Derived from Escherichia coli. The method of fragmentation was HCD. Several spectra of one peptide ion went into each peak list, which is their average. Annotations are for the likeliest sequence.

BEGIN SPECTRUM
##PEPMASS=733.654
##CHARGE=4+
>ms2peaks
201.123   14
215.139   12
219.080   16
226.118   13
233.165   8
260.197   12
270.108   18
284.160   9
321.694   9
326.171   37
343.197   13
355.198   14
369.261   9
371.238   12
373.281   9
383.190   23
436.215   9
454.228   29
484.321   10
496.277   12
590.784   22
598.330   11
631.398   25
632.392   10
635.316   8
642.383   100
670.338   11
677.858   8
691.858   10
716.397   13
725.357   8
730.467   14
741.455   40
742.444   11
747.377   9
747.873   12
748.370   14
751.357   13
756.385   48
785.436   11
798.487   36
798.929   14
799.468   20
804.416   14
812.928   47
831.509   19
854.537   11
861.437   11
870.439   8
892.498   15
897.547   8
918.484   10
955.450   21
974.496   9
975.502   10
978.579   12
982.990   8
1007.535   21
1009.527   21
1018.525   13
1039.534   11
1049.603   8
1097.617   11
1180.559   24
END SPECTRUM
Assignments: 642.383 is y(6); 756.385 is b(13) 2+; 812.928 is b(14) 2+; 741.455 is y(7); 326.171 is internal PID; 454.228 is internal PIDQ; 383.190 is internal PGDI; 270.108 is internal PGD; 355.198 is b(6)-NH3 2+; 804.416 is b(14)-NH3 2+; 748.370 is b(13)-NH3 2+ M+1; 747.873 is b(13)-NH3 2+; 496.277 is internal PGDII; 260.197 is y(2); 1039.534 is b(18) 2+; 598.330 is b(5); 1097.617 is y(10); 861.437 is b(15) 2+; 854.537 is y(8); 975.502 is b(17) 2+; 691.858 is b(12) 2+; 369.261 is b(3); 747.377 is b(13)-H2O 2+; 321.694 is y(6) 2+; 373.281 is y(3); 635.316 is b(11) 2+
Ranked matches:
1. RVINDKGENGWLEIPIDQLVPGDIIK, probability 0.99
Modifications: none; Share of listed intensity explained: 50%; Source protein: Magnesium-transporting ATPase, P-type 1 (mgtA, P0ABB8); Organism: Escherichia coli; Stretches of unproven order: R1-I3, N4-D5, K6-W11, P21-D23, I25-K26